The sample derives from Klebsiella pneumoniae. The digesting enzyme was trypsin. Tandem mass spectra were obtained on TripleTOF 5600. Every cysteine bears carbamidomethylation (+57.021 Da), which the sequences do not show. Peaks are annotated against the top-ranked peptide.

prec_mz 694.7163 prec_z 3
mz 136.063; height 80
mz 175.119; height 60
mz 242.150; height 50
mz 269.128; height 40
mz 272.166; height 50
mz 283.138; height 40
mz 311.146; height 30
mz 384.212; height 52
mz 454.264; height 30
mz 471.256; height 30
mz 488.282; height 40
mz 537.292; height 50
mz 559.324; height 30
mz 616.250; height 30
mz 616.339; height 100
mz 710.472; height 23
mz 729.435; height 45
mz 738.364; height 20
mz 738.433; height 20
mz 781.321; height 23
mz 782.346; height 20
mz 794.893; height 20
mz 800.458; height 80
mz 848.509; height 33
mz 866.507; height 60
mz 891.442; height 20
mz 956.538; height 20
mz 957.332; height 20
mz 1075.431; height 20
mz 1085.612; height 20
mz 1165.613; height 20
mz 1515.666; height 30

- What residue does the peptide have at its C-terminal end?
  R = arginine.

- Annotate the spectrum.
  175.119	y1
488.282	y4
559.324	y5
616.339	y6
729.435	y7
800.458	y8
956.538	y10
1085.612	y11
242.150	b2
866.507	b8
471.256	y4-NH3
537.292	b5-NH3
848.509	b8-H2O
1165.613	b11-H2O

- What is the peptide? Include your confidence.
  QLIQAALQMEGVALGAALER (99%)

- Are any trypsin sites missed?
  None were missed.

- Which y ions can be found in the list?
  y1, y4, y5, y6, y7, y8, y10 and y11.

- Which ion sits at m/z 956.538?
  The ion at m/z 956.538 is y10, corresponding to the last 10 residues (GVALGAALER), charge 1+.